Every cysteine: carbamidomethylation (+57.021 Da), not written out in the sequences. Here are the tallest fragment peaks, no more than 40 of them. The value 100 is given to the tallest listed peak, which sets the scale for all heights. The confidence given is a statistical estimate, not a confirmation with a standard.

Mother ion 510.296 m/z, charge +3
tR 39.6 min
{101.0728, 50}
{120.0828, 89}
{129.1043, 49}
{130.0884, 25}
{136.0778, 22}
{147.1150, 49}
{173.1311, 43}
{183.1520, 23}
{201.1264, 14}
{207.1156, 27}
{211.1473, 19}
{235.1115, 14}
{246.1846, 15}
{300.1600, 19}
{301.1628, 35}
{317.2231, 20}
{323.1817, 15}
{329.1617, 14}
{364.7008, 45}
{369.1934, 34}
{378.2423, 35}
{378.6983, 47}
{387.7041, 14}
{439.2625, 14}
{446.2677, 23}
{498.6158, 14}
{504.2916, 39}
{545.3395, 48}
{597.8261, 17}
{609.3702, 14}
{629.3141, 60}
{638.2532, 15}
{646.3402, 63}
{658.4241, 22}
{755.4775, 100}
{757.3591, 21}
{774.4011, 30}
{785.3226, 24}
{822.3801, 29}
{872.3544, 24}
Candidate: QTRPYQPLVEAVK
Confidence in the match: very high, 99%
Mods: none
Share of listed intensity explained: 67%
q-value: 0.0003
Protein match: Alpha-acetolactate decarboxylase (budA, A0A1D2KW41)
Protein's organism: Brochothrix thermosphacta
Order not fixed by the main ion series: Q1-Y5
Assigned peaks:
147.1150,y1 +K
246.1846,y2 +V
317.2231,y3 +A
446.2677,y4 +E
545.3395,y5 +V
658.4241,y6 +L
755.4775,y7 +P
378.2423,y7^2+
646.3402,b5
774.4011,b6 +Q
387.7041,b6^2+
129.1043,y1-H2O
130.0884,y1-NH3
369.1934,b3-NH3
629.3141,b5-NH3
378.6983,b6-H2O^2+
597.8261,b10-H2O^2+
101.0728,a1
504.2916,precursor-H2O^3+
183.1520,internal PL-CO
211.1473,internal PL
300.1600,internal VEA
439.2625,internal PLVE
609.3702,internal PLVEAV
136.0778,immonium Y

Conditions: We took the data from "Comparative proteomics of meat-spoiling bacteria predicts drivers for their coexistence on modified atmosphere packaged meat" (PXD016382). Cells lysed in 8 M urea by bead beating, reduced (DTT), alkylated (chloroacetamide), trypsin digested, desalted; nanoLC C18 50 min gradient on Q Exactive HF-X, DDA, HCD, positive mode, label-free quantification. Sample details: material: bacterial cells; medium: meat simulation medium; time: exponential growth phase. Proteins were subjected to digestion with trypsin. The instrument in this experiment was Q Exactive HF-X; ions were fragmented by HCD.